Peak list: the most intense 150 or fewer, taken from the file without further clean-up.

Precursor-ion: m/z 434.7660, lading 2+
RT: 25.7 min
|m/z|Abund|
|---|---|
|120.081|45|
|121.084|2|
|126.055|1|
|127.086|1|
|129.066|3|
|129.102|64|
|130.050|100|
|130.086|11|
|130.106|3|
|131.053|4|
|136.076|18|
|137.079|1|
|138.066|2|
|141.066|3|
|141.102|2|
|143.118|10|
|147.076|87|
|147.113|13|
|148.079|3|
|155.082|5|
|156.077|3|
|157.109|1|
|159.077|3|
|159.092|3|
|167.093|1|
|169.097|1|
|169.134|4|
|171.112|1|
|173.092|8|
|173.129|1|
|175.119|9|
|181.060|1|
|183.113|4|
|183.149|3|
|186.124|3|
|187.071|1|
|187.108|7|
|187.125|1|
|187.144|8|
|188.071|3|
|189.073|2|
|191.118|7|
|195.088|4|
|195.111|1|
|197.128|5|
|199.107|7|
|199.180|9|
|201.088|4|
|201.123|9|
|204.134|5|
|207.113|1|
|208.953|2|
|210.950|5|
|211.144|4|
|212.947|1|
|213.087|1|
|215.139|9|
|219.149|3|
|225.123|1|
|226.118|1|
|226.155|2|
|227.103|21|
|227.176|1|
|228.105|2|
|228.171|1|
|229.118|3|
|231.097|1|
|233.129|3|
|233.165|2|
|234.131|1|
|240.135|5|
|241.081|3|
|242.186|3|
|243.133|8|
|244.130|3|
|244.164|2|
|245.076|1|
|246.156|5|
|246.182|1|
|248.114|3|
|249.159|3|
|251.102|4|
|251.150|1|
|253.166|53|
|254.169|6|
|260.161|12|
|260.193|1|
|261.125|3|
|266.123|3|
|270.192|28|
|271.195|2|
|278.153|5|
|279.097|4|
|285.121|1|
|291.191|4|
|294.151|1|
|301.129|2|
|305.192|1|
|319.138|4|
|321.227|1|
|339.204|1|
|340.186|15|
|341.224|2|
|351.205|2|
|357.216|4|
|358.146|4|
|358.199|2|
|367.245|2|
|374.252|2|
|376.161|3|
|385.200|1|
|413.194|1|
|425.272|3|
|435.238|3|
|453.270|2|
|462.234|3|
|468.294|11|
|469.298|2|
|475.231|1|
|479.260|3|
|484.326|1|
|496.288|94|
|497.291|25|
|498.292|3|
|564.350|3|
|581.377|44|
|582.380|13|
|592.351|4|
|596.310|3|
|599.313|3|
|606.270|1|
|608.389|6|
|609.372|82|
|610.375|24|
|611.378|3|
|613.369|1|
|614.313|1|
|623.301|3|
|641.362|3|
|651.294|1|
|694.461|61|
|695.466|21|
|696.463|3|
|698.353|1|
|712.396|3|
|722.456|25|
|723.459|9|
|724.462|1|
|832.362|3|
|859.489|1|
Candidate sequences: {"LRPELLQ": "fairly high"}
Chemical formula: C39H69N11O11; Explained intensity: 64%; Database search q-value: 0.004; Precursor neutral mass: 867.517 Da; Termini: one end was not made by the enzyme; Residues whose order the peaks leave open: L1-R2
Peak annotations:
147.076,y1
260.161,y2
270.192,b2
367.245,b3
496.288,b4
609.372,b5
305.192,b5^2
722.456,b6
129.066,y1-H2O
130.050,y1-NH3
243.133,y2-NH3
253.166,b2-NH3
479.260,b4-NH3
240.135,b4-NH3^2
592.351,b5-NH3
468.294,a4
581.377,a5
694.461,a6
199.107,internal PE-CO
199.180,internal LL-CO
227.103,internal PE
227.176,internal LL
340.186,internal PEL
453.270,internal PELL
131.053,y1-NH3 13C
148.079,y1 13C
228.105,internal PE 13C
254.169,b2-NH3 13C
271.195,b2 13C
469.298,a4 13C
497.291,b4 13C
498.292,b4 13C2
582.380,a5 13C
610.375,b5 13C
611.378,b5 13C2
695.466,a6 13C
696.463,a6 13C2
723.459,b6 13C
724.462,b6 13C2

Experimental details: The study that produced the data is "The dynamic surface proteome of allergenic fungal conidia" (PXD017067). Live conidia washed in ammonium bicarbonate, shaved with trypsin for 5 min, filtered and dried; secreted proteins purified by C4 SPE and digested. Nano-RSLC C18 reversed-phase, Q Exactive Plus/HF, positive mode, Top10 DDA with HCD. The sample: organism: Alternaria alternata; material: resting conidia. Enzyme used for proteolysis: trypsin.